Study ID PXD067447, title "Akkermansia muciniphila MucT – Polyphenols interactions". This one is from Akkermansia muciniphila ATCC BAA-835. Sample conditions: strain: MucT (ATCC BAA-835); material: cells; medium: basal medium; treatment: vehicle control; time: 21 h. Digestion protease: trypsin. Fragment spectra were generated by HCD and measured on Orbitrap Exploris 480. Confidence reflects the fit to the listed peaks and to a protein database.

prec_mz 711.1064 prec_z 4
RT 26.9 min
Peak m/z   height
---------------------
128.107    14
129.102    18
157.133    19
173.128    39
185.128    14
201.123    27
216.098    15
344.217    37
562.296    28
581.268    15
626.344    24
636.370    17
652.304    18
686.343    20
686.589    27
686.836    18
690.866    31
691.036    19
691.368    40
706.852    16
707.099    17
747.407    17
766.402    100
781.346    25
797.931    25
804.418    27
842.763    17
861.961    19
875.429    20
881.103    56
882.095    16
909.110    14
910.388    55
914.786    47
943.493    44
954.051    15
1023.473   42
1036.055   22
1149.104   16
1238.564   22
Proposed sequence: VTDDNPEGKYQTLEKYGTDLTARAR, probability 0.99
Chemical formula: C121H193N35O44 | Calculated monoisotopic mass: 2840.3941 Da | Error: +0.9 ppm | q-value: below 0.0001 | Source protein: Chaperone protein ClpB (clpB, B2UQD4) | Protein's organism: Akkermansia muciniphila | Observed mass: 2840.396 Da | Order taken from the database: P6-E7, G8-K9, Y16-D19, L20-R25
Annotation:
- 344.217: y6^2
- 562.296: y10^2
- 626.344: y11^2
- 690.866: y12^2
- 747.407: y13^2
- 797.931: y14^2
- 861.961: y15^2
- 943.493: y16^2
- 1036.055: y18^2
- 691.036: y18^3
- 1149.104: y20^2
- 766.402: y20^3
- 804.418: y21^3
- 842.763: y22^3
- 881.103: y23^3
- 914.786: y24^3
- 686.343: y24^4
- 201.123: b2
- 173.128: a2
- 706.852: p-NH3^4
- 686.589: y24^4 isotope
- 686.836: y24^4 2nd isotope
- 691.368: y18^3 isotope
- 707.099: p-NH3^4 isotope